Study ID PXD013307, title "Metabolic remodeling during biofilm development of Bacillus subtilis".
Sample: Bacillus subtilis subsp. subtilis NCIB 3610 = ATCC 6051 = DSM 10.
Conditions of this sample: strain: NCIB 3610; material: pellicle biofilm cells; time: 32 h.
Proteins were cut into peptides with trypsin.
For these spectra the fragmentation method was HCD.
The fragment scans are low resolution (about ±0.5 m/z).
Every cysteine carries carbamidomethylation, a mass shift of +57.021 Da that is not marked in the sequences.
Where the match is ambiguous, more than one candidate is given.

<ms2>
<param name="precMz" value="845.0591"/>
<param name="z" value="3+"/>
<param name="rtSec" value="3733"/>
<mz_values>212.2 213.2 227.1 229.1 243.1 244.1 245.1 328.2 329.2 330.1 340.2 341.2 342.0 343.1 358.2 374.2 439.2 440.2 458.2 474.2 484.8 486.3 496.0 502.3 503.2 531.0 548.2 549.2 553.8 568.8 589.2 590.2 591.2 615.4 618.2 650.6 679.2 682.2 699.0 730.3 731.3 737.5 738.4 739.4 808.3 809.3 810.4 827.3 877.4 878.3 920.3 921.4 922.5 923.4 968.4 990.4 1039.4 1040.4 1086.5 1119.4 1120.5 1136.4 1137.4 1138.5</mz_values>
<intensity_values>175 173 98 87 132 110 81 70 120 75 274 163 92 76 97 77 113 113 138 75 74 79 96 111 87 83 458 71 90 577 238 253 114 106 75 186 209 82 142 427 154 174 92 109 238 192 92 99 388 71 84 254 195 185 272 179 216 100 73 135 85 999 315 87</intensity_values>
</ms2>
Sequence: RLTMLDFLEDYPACEMPFER
Estimated confidence: confident, 99%
Other candidates: none in contention
Molecular formula: C112H169N27O34S3
Monoisotopic mass: 2532.1487 Da
Error: +2.7 ppm
Intensity explained: 54%
Cleavages seen: 12 of 19
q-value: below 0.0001
Species: Bacillus subtilis
Measured neutral mass: 2532.155 Da
Identified fragments:
- y9, 1136.4
- y9++, 568.8
- y4, 548.2
- b6, 730.3
- b7, 877.4
- y9 iso1, 1137.4
- y5++, 340.2
- y7, 968.4
- y6, 808.3
- y8, 1039.4
- y5, 679.2
- b8, 990.4
- b6 iso1, 731.3
- b9 or y9-NH3, 1119.4
- b7++, 439.2
- b4, 502.3
- b5, 615.4
- y8 iso1, 1040.4
- b8++, 496.0
- a4, 474.2
- b10++, 618.2
- y7++, 484.8
- y4 iso1, 549.2
- b7 iso1, 878.3